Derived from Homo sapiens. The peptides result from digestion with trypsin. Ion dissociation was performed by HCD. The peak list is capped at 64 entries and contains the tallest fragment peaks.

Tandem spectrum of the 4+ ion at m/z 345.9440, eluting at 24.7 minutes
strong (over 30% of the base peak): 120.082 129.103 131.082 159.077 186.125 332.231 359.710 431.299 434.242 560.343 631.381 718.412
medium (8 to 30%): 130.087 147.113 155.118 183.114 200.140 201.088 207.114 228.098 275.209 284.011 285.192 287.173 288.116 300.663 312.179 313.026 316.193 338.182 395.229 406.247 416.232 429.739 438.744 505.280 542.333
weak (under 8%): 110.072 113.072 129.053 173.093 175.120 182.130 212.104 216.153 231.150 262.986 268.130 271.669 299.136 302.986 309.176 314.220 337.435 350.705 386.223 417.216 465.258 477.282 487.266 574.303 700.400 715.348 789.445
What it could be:
1. KASFASASAEVGKK	99%
Formula: C60H101N17O20 | Precursor error: +4.3 ppm | Explained intensity: 84% | Bond coverage: 12 of 13 | Source protein: Ribosomal RNA-processing protein 8 (RRP8, O43159) | Location: 78-91 | Organism: Homo sapiens
Peak annotations:
m/z 147.11: y1
m/z 275.21: y2
m/z 332.23: y3
m/z 431.30: y4
m/z 216.15: y4^2
m/z 560.34: y5
m/z 631.38: y6
m/z 316.19: y6^2
m/z 718.41: y7
m/z 359.71: y7^2
m/z 789.45: y8
m/z 395.23: y8^2
m/z 438.74: y9^2
m/z 200.14: b2
m/z 287.17: b3
m/z 434.24: b4
m/z 505.28: b5
m/z 129.10: y1-H2O
m/z 130.09: y1-NH3
m/z 314.22: y3-H2O
m/z 542.33: y5-H2O
m/z 271.67: y5-H2O^2
m/z 700.40: y7-H2O
m/z 350.71: y7-H2O^2
m/z 386.22: y8-H2O^2
m/z 429.74: y9-H2O^2
m/z 465.26: y10-H2O^2
m/z 182.13: b2-H2O
m/z 183.11: b2-NH3
m/z 416.23: b4-H2O
m/z 417.22: b4-NH3
m/z 487.27: b5-H2O
m/z 574.30: b6-H2O
m/z 406.25: a4
m/z 477.28: a5
m/z 131.08: internal AS-CO
m/z 159.08: internal AS
m/z 173.09: internal AE-CO
m/z 186.13: internal GK
m/z 201.09: internal AE
m/z 285.19: internal VGK
m/z 120.08: imm F